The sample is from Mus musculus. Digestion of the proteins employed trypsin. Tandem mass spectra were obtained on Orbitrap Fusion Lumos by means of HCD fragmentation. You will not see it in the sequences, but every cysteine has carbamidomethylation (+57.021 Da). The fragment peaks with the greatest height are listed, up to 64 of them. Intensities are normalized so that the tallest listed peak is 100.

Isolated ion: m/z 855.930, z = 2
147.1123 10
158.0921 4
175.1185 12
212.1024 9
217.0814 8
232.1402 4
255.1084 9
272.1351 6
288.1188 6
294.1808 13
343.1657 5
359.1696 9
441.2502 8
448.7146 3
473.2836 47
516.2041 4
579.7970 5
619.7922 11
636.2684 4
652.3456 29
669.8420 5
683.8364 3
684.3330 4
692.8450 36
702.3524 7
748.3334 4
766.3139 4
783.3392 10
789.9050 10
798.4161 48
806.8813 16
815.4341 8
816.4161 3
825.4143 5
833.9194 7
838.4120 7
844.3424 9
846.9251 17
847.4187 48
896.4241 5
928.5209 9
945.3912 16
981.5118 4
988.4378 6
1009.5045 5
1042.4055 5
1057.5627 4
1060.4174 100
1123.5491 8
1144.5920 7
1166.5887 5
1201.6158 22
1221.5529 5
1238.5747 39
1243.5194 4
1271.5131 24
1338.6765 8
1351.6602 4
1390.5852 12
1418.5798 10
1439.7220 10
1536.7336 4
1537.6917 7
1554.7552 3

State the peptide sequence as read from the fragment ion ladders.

Precursor at m/z 855.930 and 2+, hence neutral mass 1709.845 Da.

With water plus a proton (19.018) as the starting point, the y ladder from the C-terminus reads:
y1 175.1185: +156.1007 = R
y2 232.1402: +57.0217 = G
y4 473.2836: +241.1434 = a gap that fits L/I + Q (order open)
y6 702.3524: +229.0688 = a gap that fits D + N (order open)
y7 815.4341: +113.0817 = L/I
y8 928.5209: +113.0868 = L/I
y9 1057.5627: +129.0418 = E
y10 1144.5920: +87.0293 = S
y11 1201.6158: +57.0238 = G
y12 1338.6765: +137.0607 = H
y13 1439.7220: +101.0455 = T
From the final y ion to the whole peptide (MH+): 271.13 = a gap that fits D + R (order open)

b series | from N-terminus | start H+ (1.007):
b2 272.1351: +271.1278 = a gap that fits D + R (order open)
b? 783.3392: +511.2041 = a gap, not read here
b? 896.4241: +113.0849 = L/I
b? 1009.5045: +113.0804 = L/I
b? 1123.5491: +114.0446 = N
b? 1238.5747: +115.0256 = D
b? 1351.6602: +113.0855 = L/I
b? 1536.7336: +185.0734 = a gap that fits A + N, or G + Q (order open)
From the final b ion to the full peptide (MH+, water subtracted): 156.11 = R

Between the cleavages of b 1351.6602 and y 232.1402, by the precursor mass: 128.06 = Q

Combined: [gap 271.1278]THGSELLNDLQGR. These steps give only the mass of each gap. I and L are not distinguished.

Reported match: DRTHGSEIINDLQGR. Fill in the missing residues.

271.1278: DR, 271.128 by calculation
The peptide's calculated mass is 1709.845 Da.

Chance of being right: 99%
Fragment matches: {"y1+": 175.1185, "y2+": 232.1402, "y4+": 473.2836, "y6+": 702.3524, "y7+": 815.4341, "y8+": 928.5209, "y9+": 1057.5627, "y10+": 1144.5920, "y11+": 1201.6158, "y12+": 1338.6765, "y12++": 669.8420, "y13+": 1439.7220, "y14++": 798.4161, "b2+": 272.1351, "b7+": 783.3392, "b8+": 896.4241, "b8++": 448.7146, "b9+": 1009.5045, "b10+": 1123.5491, "b11+": 1238.5747, "b11++": 619.7922, "b12+": 1351.6602, "b14+": 1536.7336, "y1-NH3+": 158.0921, "y14-NH3++": 789.9050, "b2-NH3+": 255.1084, "b7-NH3+": 766.3139, "b11-NH3+": 1221.5529, "a9+": 981.5118, "precursor-H2O++": 846.9251, "precursor-NH3++": 847.4187, "int. SE": 217.0814}